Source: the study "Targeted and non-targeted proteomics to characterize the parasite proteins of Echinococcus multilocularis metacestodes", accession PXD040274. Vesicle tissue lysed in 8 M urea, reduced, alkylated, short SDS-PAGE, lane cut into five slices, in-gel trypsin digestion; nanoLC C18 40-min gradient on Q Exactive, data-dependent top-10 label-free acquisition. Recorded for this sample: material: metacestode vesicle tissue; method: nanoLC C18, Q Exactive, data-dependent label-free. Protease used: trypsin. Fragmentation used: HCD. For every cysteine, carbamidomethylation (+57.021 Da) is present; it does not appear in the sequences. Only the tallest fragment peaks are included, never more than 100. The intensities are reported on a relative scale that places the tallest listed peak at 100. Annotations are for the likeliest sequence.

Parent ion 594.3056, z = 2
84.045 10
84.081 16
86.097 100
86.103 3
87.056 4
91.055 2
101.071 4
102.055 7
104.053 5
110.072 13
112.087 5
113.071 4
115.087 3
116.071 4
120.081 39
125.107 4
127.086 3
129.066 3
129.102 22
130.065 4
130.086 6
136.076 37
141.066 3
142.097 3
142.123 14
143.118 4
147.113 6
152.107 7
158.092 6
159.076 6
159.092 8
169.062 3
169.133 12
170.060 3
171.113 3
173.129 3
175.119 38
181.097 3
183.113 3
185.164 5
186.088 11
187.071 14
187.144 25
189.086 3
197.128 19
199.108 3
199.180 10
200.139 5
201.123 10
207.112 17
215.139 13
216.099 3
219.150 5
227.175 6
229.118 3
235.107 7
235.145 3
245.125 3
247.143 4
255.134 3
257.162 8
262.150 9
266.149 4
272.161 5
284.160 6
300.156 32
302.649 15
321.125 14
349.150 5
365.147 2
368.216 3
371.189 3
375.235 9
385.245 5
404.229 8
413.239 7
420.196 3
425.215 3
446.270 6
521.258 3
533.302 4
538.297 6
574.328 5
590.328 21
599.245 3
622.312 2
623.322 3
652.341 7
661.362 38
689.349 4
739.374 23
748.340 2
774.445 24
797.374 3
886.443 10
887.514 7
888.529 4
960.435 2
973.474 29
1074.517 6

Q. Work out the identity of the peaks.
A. 175.12 y(1) +R | 262.15 y(2) +S | 375.24 y(3) +I | 538.30 y(4) +Y | 652.34 y(5) +N | 739.37 y(6) +S | 886.44 y(7) +F | 973.47 y(8) +S | 1074.52 y(9) +T | 215.14 b(2) +LT | 158.09 y(1)-NH3 | 245.13 y(2)-NH3 | 197.13 b(2)-H2O | 284.16 b(3)-H2O | 187.14 a(2) | 173.13 internal IS-CO | 183.11 internal IS-H2O | 189.09 internal TS | 201.12 internal IS | 207.11 internal SF-CO | 235.11 internal SF | 349.15 internal FSN | 365.15 internal SNY | 86.10 imm. L/I | 87.06 imm. N | 112.09 imm. R-NH3 | 120.08 imm. F | 136.08 imm. Y

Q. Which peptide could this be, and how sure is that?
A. LTSFSNYISR
Assignment confidence: near certain, 99%
Alternative assignments: none
Probable second peptide in the scan: GEILIAGGSITR, charge 2, m/z 593.84; its peaks: 187.07 b(2) | 300.16 b(3) | 413.24 b(4) | 533.30 y(5) | 590.33 y(6) | 661.36 y(7) | 774.45 y(8)